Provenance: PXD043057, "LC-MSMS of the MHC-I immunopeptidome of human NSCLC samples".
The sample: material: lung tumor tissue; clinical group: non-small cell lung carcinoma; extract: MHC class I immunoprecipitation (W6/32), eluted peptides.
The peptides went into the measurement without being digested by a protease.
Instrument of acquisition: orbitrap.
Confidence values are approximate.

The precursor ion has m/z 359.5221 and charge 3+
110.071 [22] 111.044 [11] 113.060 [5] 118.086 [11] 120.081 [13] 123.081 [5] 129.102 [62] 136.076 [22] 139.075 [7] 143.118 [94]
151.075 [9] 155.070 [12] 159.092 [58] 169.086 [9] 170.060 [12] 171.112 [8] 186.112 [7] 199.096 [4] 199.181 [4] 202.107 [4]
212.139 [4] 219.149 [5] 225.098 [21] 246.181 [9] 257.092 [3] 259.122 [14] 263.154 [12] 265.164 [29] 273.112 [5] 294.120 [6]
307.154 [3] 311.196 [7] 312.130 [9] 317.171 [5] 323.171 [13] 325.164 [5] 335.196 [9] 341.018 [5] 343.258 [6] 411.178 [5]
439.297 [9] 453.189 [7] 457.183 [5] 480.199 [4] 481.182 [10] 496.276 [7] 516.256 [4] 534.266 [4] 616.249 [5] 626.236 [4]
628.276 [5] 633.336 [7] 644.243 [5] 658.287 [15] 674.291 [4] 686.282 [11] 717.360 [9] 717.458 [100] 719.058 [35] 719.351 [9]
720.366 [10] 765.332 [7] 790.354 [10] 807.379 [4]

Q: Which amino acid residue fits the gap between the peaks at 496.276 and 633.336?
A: The separation is 137.060, consistent with histidine (H) at residue mass 137.059.

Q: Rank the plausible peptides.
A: GLWSHSYKV
Confidence: near certain, 99%

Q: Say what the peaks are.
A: 110.071 Imm-H, 118.086 y1, 136.076 Imm-Y, 143.118 a2, 159.092 Imm-W, 171.112 b2, 246.181 y2, 294.120 internal SHS-H2O, 312.130 internal SHS, 317.171 y5++, 411.178 internal WSH, 496.276 y4, 516.256 internal HSYK, 633.336 y5, 720.366 y6

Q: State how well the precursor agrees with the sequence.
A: Calculated m/z 359.5223 implies an error of -0.6 ppm.

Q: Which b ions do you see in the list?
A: b2.

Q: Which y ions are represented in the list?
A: y1, y2, y4, y5 and y6.